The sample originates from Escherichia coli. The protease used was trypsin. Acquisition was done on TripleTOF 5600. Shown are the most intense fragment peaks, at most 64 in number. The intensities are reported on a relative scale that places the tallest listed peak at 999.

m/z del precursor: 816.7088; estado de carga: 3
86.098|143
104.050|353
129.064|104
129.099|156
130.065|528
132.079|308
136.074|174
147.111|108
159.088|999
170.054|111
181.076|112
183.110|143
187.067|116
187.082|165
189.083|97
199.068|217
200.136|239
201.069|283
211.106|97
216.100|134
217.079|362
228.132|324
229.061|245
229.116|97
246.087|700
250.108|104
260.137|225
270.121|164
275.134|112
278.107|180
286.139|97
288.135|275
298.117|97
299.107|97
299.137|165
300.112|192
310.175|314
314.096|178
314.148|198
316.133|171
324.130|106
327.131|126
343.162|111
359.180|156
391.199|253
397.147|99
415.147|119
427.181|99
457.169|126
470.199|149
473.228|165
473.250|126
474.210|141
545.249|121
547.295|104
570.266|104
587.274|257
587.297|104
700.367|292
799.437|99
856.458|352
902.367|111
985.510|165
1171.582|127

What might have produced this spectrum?
MNIDTDTQWATWEGVLNYYK (0.99)

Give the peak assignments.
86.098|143 L/I immonium
104.050|353 M immonium
129.064|104 n/a
129.099|156 n/a
130.065|528 n/a
132.079|308 n/a
136.074|174 Y immonium
147.111|108 y1
159.088|999 n/a
170.054|111 n/a
181.076|112 n/a
183.110|143 n/a
187.067|116 n/a
187.082|165 n/a
189.083|97 n/a
199.068|217 n/a
200.136|239 n/a
201.069|283 n/a
211.106|97 n/a
216.100|134 n/a
217.079|362 n/a
228.132|324 n/a
229.061|245 b2-NH3
229.116|97 n/a
246.087|700 b2
250.108|104 n/a
260.137|225 n/a
270.121|164 n/a
275.134|112 n/a
278.107|180 n/a
286.139|97 EGV internal
288.135|275 n/a
298.117|97 n/a
299.107|97 n/a
299.137|165 n/a
300.112|192 n/a
310.175|314 y2
314.096|178 n/a
314.148|198 n/a
316.133|171 n/a
324.130|106 n/a
327.131|126 n/a
343.162|111 NID internal
359.180|156 b3
391.199|253 LNY internal
397.147|99 n/a
415.147|119 n/a
427.181|99 n/a
457.169|126 b4-NH3
470.199|149 n/a
473.228|165 n/a
473.250|126 n/a
474.210|141 b4
545.249|121 WATW internal
547.295|104 n/a
570.266|104 y4-NH3
587.274|257 y4
587.297|104 n/a
700.367|292 y5
799.437|99 y6
856.458|352 y7
902.367|111 b8-NH3
985.510|165 y8
1171.582|127 y9